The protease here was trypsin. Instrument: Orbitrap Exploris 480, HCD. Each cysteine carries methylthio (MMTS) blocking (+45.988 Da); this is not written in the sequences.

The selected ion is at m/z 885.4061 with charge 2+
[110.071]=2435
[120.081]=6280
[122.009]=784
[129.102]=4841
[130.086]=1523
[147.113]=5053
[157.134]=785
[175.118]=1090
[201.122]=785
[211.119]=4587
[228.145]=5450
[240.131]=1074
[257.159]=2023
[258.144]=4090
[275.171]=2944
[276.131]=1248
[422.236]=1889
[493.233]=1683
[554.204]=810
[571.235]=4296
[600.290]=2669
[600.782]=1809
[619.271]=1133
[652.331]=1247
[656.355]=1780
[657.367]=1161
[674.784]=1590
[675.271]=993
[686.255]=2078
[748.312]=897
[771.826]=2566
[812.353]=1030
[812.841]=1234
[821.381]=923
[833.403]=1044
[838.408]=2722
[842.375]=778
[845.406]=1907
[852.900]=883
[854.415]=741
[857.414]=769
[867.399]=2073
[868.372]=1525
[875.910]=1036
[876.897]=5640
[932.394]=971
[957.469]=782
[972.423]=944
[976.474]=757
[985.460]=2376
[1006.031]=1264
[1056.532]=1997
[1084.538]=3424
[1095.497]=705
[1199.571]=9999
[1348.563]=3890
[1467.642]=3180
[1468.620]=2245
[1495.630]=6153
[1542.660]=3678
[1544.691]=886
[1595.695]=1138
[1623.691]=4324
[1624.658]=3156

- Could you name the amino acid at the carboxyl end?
  That is lysine (K).

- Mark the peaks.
  147.113 -> y1+ +K, 275.171 -> y2+ +Q, 422.236 -> y3+ +F, 571.235 -> y4+ +C, 686.255 -> y5+ +D, 932.394 -> y7+ +FV, 1542.660 -> y13+, 771.826 -> y13++, 228.145 -> b2+ +AR, 652.331 -> b6+, 838.408 -> b8+ +GE, 985.460 -> b9+ +F, 493.233 -> b9++, 1084.538 -> b10+ +V, 1199.571 -> b11+ +D, 600.290 -> b11++, 1348.563 -> b12+ +C, 674.784 -> b12++, 1495.630 -> b13+ +F, 748.312 -> b13++, 1623.691 -> b14+ +Q, 812.353 -> b14++, 129.102 -> y1-H2O+, 130.086 -> y1-NH3+, 257.159 -> y2-H2O+, 258.144 -> y2-NH3+, 554.204 -> y4-NH3+, 211.119 -> b2-NH3+, 821.381 -> b8-NH3+, 1467.642 -> a13+, 1595.695 -> a14+, 876.897 -> precursor-NH3++, 120.081 -> F immonium

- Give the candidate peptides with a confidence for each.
  ARPPTEGEFVDCFQK, 0.99

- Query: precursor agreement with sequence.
  theoretical_mz=885.4029; error=+3.6 ppm.